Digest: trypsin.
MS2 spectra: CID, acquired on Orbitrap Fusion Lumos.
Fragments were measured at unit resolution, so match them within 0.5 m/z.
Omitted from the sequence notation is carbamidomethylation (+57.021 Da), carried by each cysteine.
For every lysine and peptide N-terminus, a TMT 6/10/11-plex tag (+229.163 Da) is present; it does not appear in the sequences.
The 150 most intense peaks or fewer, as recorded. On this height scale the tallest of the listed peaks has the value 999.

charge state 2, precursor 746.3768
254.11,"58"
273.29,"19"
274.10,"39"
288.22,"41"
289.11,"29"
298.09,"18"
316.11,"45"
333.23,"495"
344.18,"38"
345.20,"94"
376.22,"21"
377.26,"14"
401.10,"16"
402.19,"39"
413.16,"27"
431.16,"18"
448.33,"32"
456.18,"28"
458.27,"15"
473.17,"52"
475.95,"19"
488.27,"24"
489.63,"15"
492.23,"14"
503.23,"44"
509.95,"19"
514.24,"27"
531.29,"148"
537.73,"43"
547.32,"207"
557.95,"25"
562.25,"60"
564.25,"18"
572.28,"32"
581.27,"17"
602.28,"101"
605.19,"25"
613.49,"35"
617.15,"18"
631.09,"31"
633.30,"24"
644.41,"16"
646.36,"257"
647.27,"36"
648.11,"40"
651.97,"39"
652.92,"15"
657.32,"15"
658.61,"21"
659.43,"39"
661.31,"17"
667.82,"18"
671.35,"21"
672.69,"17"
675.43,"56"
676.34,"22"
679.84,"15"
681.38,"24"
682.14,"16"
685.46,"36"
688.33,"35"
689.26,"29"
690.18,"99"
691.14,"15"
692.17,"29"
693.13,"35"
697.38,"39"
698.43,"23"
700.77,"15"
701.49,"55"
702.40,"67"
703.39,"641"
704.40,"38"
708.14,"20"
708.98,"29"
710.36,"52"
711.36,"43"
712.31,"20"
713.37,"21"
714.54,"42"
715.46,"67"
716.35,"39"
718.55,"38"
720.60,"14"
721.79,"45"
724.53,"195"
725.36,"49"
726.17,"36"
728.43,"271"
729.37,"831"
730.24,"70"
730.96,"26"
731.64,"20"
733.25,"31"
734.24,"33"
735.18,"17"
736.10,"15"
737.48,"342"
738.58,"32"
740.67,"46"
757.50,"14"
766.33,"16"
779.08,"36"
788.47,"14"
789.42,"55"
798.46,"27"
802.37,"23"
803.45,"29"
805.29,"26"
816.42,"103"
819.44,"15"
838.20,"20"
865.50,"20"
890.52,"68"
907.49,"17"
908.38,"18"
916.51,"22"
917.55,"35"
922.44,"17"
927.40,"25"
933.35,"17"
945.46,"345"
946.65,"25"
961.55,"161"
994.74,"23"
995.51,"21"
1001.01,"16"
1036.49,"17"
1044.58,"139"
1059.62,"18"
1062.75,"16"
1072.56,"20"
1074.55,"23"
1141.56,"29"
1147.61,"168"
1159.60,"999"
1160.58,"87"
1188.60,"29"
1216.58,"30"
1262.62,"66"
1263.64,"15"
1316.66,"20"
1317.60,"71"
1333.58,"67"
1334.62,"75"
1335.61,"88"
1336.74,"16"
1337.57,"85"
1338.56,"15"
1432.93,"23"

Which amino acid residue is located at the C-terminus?
R = arginine.

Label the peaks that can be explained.
y3 +GTR at 333.23; y4 +D at 448.33; y5 +V at 547.32; y7 +LE at 789.42; y8 +T at 890.52; y9 +A at 961.55; y11 +GE at 1147.61; b1 +D at 345.20; b2 +G at 402.19; b3 +E at 531.29; b4 +A at 602.28; b5 +T at 703.39; b6 +L at 816.42; b7 +E at 945.46; b8 +V at 1044.58; b9 +D at 1159.60; b10 +G at 1216.58; b11 +T at 1317.60; b5-H2O at 685.46; b6-H2O at 798.46; b7-H2O at 927.40; b9-H2O at 1141.56; a3 at 503.23; a5 at 675.43; a7 at 917.55; a10 at 1188.60; p-H2O++ at 737.48; b5 iso1 at 704.40; b7 iso1 at 946.65; b9 iso1 at 1160.58

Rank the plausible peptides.
DGEATLEVDGTR
Certainty: 99%
Could also be: nothing close

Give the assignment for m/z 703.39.
The ion b5 gives the peak at m/z 703.39; it corresponds to the first 5 residues (DGEAT), charge 1+.